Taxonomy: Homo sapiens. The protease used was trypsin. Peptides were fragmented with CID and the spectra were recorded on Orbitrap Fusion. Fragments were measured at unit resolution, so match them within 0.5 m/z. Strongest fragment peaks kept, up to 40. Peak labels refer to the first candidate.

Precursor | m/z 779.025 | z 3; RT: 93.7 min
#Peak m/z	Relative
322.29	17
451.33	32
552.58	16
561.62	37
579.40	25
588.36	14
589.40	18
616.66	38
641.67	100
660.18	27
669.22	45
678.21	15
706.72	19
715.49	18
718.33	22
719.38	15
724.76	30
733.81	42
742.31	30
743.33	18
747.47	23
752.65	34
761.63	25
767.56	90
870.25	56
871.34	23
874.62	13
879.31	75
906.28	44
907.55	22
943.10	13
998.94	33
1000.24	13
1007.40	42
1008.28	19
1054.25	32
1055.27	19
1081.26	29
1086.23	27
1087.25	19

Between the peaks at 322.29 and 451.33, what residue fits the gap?
Subtraction gives 129.04, which matches the residue mass of glutamate (E) (129.04).

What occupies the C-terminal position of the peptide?
Arginine (R).

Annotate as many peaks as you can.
{"y2": 322.29, "y3": 451.33, "b9++": 561.62, "y4": 579.40, "b3": 589.40, "b11++": 669.22, "y12++": 715.49, "b4": 718.33, "b12++": 733.81, "y5": 742.31, "y5 isotope": 743.33, "y6": 870.25, "y6 isotope": 871.34, "b14++": 879.31, "b6": 906.28, "b15++": 943.10, "b16++": 1007.40, "b17++": 1081.26, "y8": 1086.23, "y8 isotope": 1087.25}

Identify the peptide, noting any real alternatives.
[TMT6plex]-EMVEGMGGTQSEQYQEFR
Est. probability: 0.99

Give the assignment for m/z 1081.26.
m/z 1081.26 is due to b17++, that is, the first 17 residues (EMVEGMGGTQSEQYQEF), charge 2+.

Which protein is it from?
Phosphatidylinositol 3-kinase catalytic subunit type 3 (PIK3C3, Q8NEB9), residues 782 to 799.

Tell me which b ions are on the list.
b3, b4, b6, b9, b11, b12, b14, b15, b16 and b17.

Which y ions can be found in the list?
y2, y3, y4, y5, y6, y8 and y12.